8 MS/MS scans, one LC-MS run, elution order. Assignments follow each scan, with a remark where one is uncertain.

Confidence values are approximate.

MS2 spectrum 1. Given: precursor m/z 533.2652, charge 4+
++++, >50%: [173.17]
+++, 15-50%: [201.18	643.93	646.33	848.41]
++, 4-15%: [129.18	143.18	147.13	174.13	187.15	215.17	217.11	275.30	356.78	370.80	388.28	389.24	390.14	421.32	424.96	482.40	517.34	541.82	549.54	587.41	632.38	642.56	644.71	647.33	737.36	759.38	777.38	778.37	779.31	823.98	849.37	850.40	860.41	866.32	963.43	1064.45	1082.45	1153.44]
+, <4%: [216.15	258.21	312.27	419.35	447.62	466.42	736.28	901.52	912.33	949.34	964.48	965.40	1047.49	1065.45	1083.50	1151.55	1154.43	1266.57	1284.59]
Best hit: SIGLIHQDN[+0.9840]STDAMEEIKK [70%]; alternatively SIGLIHQ[+0.9840]DNSTDAMEEIKK [20%]
Peak labels for the leading candidate: 129.18 y1-18 or y2-18^2, 147.13 y1, 173.17 a2, 201.18 b2, 275.30 y2, 388.28 y3, 389.24 y6^2, 424.96 y7^2, 517.34 y4, 549.54 y14^3, 643.93 y17^3, 646.33 y5, 647.33 y5+i, 759.38 y6-18, 777.38 y6, 778.37 y6+i, 823.98 y14^2, 848.41 y7, 849.37 y7+i, 963.43 y8, 964.48 y8+i, 1064.45 y9, 1065.45 y9+i, 1151.55 y10, 1266.57 y11

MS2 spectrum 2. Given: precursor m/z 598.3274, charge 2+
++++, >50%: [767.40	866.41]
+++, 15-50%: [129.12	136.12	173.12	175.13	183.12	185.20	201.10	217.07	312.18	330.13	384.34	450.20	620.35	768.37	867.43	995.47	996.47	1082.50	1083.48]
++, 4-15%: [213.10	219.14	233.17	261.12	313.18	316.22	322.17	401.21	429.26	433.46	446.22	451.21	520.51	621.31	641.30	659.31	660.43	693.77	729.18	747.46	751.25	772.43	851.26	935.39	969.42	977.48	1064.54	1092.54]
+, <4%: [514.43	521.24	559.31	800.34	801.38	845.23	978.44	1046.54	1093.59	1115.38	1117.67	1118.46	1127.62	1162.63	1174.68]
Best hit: LSEVFK[+42.0106]QFR [90%]
Modifications: acetylation on K6 | Calculated monoisotopic mass: 1194.6397 Da | Matched intensity: 71%
Peak labels: 173.12 a2, 175.13 y1, 183.12 b2-18, 201.10 b2, 312.18 b3-18, 322.17 y2, 330.13 b3, 384.34 y5^2, 401.21 a4, 429.26 b4, 450.20 y3, 451.21 y3+i, 620.35 y4, 621.31 y4+i, 767.40 y5, 768.37 y5+i, 866.41 y6, 867.43 y6+i, 977.48 y7-18, 995.47 y7, 996.47 y7+i, 1064.54 y8-18, 1082.50 y8, 1083.48 y8+i

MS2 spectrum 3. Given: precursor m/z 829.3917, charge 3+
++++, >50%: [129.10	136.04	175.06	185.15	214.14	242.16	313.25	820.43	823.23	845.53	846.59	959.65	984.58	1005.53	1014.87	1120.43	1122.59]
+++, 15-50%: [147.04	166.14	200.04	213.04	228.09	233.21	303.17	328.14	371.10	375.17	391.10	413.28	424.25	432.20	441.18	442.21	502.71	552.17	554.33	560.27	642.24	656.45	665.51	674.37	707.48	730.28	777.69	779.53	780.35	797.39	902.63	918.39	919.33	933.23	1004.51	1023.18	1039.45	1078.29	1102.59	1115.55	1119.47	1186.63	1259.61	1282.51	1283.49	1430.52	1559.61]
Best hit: QLAQQLNMEFYDSDQ[+0.9840]EIEKR [60%]; alternatively QLAQQLN[+0.9840]MEFYDSDQEIEKR [25%]
Peak labels for the leading candidate: 136.04 imm. Y, 175.06 y1, 214.14 a2, 242.16 b2, 303.17 y2, 313.25 b3, 413.28 a4, 424.25 b4-17, 432.20 y3, 441.18 b4, 642.24 y10^2, 674.37 y5, 780.35 y12^2, 918.39 y7, 959.65 y15^2, 1005.53 y8, 1039.45 b9-17, 1120.43 y9, 1430.52 y11, 1559.61 y12

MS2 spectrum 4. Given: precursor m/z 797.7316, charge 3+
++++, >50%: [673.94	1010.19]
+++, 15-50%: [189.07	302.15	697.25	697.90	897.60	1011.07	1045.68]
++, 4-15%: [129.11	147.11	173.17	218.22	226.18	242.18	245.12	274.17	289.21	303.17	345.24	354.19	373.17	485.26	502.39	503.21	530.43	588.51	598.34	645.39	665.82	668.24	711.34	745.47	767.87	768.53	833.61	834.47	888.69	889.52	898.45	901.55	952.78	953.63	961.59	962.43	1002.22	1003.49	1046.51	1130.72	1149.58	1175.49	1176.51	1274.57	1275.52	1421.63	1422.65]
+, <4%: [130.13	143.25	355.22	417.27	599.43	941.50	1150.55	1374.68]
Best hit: MGIAPQQMLFVGDSRN[+0.9840]DIQAAK [95%]
Modifications: deamidation on N16 | Calculated monoisotopic mass: 2390.1723 Da | Matched intensity: 63%
Peak labels: 129.11 y1-18, 147.11 y1, 189.07 b2, 218.22 y2, 274.17 a3, 289.21 y3, 302.15 b3, 373.17 b4, 417.27 y4, 502.39 y9^2, 530.43 y5, 588.51 y11^2, 598.34 b6, 599.43 b6+i, 645.39 y6, 673.94 y18^3, 697.25 y19^3, 711.34 y13^2, 767.87 y14^2, 833.61 y15^2, 897.60 y16^2, 961.59 y17^2, 1003.49 y9, 1010.19 y18^2, 1045.68 y19^2, 1130.72 y21^2, 1175.49 y11, 1176.51 y11+i, 1274.57 y12, 1275.52 y12+i, 1421.63 y13, 1422.65 y13+i

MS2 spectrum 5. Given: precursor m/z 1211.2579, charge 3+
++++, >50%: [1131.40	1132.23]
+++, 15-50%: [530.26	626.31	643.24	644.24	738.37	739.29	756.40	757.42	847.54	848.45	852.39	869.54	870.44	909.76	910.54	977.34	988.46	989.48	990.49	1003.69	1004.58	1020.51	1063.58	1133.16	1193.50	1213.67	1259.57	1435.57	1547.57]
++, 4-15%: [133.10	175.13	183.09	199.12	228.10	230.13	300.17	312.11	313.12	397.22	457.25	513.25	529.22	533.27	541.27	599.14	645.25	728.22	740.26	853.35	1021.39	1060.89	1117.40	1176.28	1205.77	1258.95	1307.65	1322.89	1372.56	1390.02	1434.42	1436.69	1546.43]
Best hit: TPITQGTGVN[+0.9840]FPIGEIPSQPYYHDMNSGVNLQR [55%]; alternatively TPITQGTGVNFPIGEIPSQ[+0.9840]PYYHDMNSGVNLQR [10%]; alternatively TPITQ[+0.9840]GTGVNFPIGEIPSQPYYHDMNSGVNLQR [5%]; alternatively TPITQGTGVNFPIGEIPSQPYYHDMNSGVNLQR as its M+1 isotope [5%]
Peak labels for the leading candidate: 175.13 y1, 199.12 b2, 312.11 b3, 513.25 y4-17 or a5, 530.26 y4, 541.27 b5, 738.37 b8-18, 739.29 b8-17, 740.26 b8-17+i, 756.40 b8, 757.42 b8+i, 847.54 y14^2, 869.54 y8-18, 870.44 y8-18+i, 1003.69 y17^2, 1117.40 b11, 1307.65 b24^2, 1546.43 y28^2

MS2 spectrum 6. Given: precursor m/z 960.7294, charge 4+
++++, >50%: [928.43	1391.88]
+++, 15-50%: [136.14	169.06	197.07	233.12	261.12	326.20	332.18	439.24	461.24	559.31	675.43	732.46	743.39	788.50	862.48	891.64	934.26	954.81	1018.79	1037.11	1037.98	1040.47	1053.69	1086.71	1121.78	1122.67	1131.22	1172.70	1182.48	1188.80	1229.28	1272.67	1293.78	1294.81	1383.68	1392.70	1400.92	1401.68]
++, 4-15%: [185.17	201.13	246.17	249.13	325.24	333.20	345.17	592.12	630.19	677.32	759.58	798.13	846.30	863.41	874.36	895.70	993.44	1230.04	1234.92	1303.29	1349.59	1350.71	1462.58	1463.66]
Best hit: FLAETDQGPVPVEITAVED[-18.0106]DHVVVDGNHMLAGQNLK [35%]; alternatively FLAETDQGPVPVEITAVEDD[-18.0106]HVVVDGNHMLAGQNLK [35%]; alternatively FLAETDQGPVPVEITAVEDDHVVVD[-18.0106]GNHMLAGQNLK [15%]
Peak labels for the leading candidate: 233.12 a2, 261.12 b2, 332.18 b3, 461.24 b4, 559.31 y5, 630.19 y6, 677.32 b6, 743.39 y7, 798.13 y15^2, 862.48 b8, 863.41 b8+i, 874.36 y8, 928.43 y26^3, 993.44 y9-18 or y28^3, 1037.11 y19^2, 1040.47 b10-18, 1086.71 y20^2, 1172.70 y22^2, 1182.48 y11, 1229.28 y23^2, 1293.78 y24^2, 1383.68 b13, 1391.88 y26^2

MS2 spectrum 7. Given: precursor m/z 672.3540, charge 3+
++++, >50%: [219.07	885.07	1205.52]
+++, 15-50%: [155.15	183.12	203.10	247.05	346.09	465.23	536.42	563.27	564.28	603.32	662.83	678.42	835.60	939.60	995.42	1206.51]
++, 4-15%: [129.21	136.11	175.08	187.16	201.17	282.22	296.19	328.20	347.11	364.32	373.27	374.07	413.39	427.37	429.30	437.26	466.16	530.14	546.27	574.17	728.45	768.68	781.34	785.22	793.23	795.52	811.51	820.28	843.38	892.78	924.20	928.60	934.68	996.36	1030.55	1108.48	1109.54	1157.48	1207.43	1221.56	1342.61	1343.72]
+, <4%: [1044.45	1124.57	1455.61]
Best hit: M[+15.9949]VVTLIHPIAMDDGLRFA [99%]
Modifications: oxidation on M1 | Calculated monoisotopic mass: 2014.0380 Da | Matched intensity: 59% | Peptide ends: one end was not made by the enzyme
Peak labels: 219.07 a2 or y2-18, 247.05 b2, 282.22 y5^2, 328.20 b3-18, 346.09 b3, 429.30 b4-18, 563.27 y5, 662.83 y12-18^2, 678.42 y6, 728.45 y13^2, 785.22 y14^2, 793.23 y7, 835.60 y15^2, 885.07 y16^2, 934.68 y17^2, 995.42 y9, 996.36 y9+i, 1108.48 y10, 1109.54 y10+i, 1205.52 y11, 1206.51 y11+i, 1342.61 y12, 1343.72 y12+i, 1455.61 y13

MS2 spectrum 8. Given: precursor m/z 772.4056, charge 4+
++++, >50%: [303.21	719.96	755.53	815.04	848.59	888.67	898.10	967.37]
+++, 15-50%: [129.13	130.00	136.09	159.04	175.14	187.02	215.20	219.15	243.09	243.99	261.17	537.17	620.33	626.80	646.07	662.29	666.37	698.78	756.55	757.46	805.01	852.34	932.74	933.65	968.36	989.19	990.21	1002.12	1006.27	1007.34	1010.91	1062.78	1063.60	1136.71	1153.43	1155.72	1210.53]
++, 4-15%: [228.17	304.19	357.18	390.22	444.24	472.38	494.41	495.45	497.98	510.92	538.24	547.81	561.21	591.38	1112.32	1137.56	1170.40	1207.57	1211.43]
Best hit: FAIADSGLSVSELVSVAWASASTFRGGDKR as its M+2 isotope [90%]
Modifications: none | Calculated monoisotopic mass: 3083.5676 Da | Matched intensity: 41%
Peak labels: 159.04 imm. W, 175.14 y1, 219.15 b2, 303.21 y2, 537.17 y15^3, 547.81 y10^2, 591.38 y11^2, 626.80 y12^2, 662.29 b7, 719.96 y13^2, 755.53 y14^2, 757.46 b8-18, 805.01 y15^2, 815.04 b17-18^2, 848.59 y16^2, 898.10 y17^2, 1062.78 y20^2, 1112.32 y21^2, 1155.72 y22^2

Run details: Enzyme: trypsin. Instrument used: Orbitrap Fusion. Fragmentation used: HCD. Fragments were measured at unit resolution, so match them within 0.5 m/z.